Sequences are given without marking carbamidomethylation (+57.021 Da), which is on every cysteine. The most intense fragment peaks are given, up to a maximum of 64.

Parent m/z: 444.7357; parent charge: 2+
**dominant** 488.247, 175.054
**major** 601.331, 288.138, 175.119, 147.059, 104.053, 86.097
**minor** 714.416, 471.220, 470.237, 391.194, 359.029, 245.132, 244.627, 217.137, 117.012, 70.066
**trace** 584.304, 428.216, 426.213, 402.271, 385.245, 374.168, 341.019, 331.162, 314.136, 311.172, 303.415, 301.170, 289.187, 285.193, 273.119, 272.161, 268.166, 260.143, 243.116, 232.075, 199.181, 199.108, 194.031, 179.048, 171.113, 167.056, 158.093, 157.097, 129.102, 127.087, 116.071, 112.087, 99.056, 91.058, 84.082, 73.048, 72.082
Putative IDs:
1) [+43.0058]-MLLPTDR (90%)
Mods: carbamylation on the N-terminus
Elemental formula: C37H65N11O12S
Error: +3.8 ppm
Matched intensity: 82%
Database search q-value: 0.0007
From protein: Short chain amide porin (NITINOP_2921, A0A0S4KUZ2)
Protein's organism: Candidatus Nitrospira
Residues whose order the peaks leave open: T5-D6
Fragment annotation: {"b1": 175.054, "y4": 488.247, "b2": 288.138, "L/I immonium": 86.097, "y1": 175.119, "a1": 147.059, "M immonium": 104.053, "y5": 601.331, "y4²⁺": 244.627, "y6": 714.416, "P immonium": 70.066, "y4-NH3": 471.220, "y3": 391.194, "y4-H2O": 470.237, "a2": 260.143, "y2-NH3": 273.119, "int PT-CO": 171.113, "int PT": 199.108, "R-NH3 immonium": 112.087, "y3-NH3": 374.168, "int PTD": 314.136, "y1-NH3": 158.093, "y5²⁺": 301.170, "y5-NH3": 584.304}

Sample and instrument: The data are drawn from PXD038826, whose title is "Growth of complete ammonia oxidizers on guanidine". The sample was obtained from Candidatus Nitrospira inopinata. Proteolysis was carried out with trypsin. Tandem mass spectra were obtained on Q Exactive HF by means of HCD fragmentation.